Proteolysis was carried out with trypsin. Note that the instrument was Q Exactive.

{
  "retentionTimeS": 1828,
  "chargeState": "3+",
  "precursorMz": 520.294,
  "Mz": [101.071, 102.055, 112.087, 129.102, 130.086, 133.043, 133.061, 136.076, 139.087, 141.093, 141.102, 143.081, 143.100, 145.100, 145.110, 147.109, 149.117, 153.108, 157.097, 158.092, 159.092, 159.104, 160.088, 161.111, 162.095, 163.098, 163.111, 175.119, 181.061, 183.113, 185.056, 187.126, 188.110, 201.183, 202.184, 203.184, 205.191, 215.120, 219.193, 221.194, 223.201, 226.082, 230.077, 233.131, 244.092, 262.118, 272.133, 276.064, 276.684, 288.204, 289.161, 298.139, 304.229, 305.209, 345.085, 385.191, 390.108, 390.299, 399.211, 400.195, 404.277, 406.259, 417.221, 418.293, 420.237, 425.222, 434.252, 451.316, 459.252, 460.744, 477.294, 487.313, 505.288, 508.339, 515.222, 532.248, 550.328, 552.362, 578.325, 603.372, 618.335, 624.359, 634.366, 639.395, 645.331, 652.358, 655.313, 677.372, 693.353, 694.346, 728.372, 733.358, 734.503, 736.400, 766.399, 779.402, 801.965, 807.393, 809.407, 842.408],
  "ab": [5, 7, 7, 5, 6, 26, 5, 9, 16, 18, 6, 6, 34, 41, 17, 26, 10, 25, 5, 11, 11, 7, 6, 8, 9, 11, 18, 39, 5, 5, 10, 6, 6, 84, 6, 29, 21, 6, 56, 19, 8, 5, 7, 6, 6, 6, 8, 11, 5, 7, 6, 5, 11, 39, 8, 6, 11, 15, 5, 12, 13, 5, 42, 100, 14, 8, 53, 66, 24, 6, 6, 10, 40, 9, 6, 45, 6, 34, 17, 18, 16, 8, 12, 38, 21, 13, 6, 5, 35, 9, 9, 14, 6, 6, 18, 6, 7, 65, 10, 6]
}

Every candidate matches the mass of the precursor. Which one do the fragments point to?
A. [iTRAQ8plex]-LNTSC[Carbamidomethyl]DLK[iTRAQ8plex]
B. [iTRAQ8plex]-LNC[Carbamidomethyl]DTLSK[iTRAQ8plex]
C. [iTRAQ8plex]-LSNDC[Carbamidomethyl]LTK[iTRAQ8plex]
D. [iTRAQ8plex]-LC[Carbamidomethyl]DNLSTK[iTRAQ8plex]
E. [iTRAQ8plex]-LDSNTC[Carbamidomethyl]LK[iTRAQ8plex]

D fits best. How many b and y ions match? 3 for A, 4 for B, 4 for C, 8 for D and 2 for E.

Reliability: almost certain
Labelled peaks: y1 451.316 | y2 552.362 | y2++ 276.684 | y3 639.395 | b1 418.293 | b2 578.325 | b3 693.353 | b4 807.393 | a1 390.299 | a2 550.328 | a4 779.402 | internal-C[Carbamidomethyl]DN 390.108 | Imm-C(cam) 133.043 | whole tag 305.209